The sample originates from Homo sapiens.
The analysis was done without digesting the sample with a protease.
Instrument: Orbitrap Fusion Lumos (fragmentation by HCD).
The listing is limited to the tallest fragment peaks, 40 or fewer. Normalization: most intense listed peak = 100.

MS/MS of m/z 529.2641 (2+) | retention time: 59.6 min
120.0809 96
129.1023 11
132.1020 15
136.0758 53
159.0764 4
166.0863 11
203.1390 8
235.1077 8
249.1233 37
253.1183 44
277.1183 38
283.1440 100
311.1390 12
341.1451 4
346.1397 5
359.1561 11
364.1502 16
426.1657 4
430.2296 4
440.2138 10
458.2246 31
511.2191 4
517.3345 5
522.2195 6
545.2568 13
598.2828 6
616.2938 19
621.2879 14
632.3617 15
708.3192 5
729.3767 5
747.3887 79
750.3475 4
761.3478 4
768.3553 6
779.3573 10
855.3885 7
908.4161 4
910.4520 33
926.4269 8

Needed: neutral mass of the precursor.
The expression (m/z − 1.00728) × 2 evaluates to 1056.514 Da.

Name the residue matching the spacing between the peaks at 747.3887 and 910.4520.
The interval measures 163.0633 and matches tyrosine (Y), residue mass 163.0633.

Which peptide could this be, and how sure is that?
FYDDKVSAL - 0.99

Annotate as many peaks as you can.
  120.0809 F immonium
  132.1020 y(1)
  136.0758 Y immonium
  159.0764 int SA
  203.1390 y(2)
  283.1440 a(2)
  311.1390 b(2)
  359.1561 int DDK
  426.1657 b(3)
  430.2296 int DKVS
  458.2246 int DDKV
  517.3345 y(5)
  522.2195 int YDDK
  632.3617 y(6)
  729.3767 y(7)-H2O
  747.3887 y(7)
  750.3475 b(6)-H2O
  768.3553 b(6)
  855.3885 b(7)
  908.4161 b(8)-H2O
  910.4520 y(8)
  926.4269 b(8)

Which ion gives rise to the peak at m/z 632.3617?
The peak at m/z 632.3617 is y(6): the last 6 residues (DKVSAL), charge 1+.

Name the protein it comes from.
Tensin-3 (TNS3, Q68CZ2), residues 143 to 151.

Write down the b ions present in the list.
b2, b3, b6, b7 and b8.